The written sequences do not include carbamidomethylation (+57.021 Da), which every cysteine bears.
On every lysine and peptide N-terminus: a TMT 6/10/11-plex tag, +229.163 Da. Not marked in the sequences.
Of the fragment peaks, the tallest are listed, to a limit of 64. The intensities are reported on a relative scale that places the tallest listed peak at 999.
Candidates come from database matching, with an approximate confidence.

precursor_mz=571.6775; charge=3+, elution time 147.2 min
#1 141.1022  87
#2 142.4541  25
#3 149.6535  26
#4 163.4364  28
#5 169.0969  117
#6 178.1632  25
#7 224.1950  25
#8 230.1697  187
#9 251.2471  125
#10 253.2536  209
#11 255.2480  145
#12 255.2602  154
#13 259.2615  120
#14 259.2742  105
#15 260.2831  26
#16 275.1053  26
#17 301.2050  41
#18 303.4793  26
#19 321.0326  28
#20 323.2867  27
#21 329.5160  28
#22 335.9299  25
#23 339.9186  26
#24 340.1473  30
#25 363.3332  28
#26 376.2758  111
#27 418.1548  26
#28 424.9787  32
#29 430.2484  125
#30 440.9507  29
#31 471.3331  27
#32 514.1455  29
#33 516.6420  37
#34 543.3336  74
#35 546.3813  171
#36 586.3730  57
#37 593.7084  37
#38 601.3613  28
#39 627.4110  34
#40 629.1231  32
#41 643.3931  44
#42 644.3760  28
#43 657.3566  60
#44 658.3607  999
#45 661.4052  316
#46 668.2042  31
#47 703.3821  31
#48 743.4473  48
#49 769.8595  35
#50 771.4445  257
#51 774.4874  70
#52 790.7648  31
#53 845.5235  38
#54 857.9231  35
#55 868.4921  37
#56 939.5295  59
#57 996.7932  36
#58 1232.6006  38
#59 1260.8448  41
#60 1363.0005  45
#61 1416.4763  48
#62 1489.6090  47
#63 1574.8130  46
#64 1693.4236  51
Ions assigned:
mz,ion
141.10,internal PA-CO
169.10,internal PA
230.17,intact tag
301.21,b1
376.28,y1
430.25,b2
543.33,b3
546.38,y3
643.39,y4-H2O
644.38,y4-NH3
658.36,b4
661.41,y4
743.45,a5
771.44,b5
774.49,y5
845.52,y6
868.49,b6
939.53,b7
Possible peptides:
1. AEIDIPAIN[+0.9840]GLK (secure, 99%)
Elemental formula: C72[13C]8H135N15[15N]2O23 | Precursor mass error: -1.1 ppm | Matched intensity: 56% | Bonds covered: 10 of 11 | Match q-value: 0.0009 | Precursor neutral mass: 1712.011 Da | Order not fixed by the main ion series: G10-L11

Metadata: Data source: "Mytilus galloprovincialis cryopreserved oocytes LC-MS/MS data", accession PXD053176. organism=Mytilus galloprovincialis. Sample details: material: oocytes; multiplexed conditions: seawater control, DMSO 1.5 M, ethylene glycol 1.5 M, each cryoprotectant with flash freezing or monitored slow freezing; fraction: 3. Digestion protease: trypsin. Measurements were performed with LTQ Orbitrap Elite as the instrument.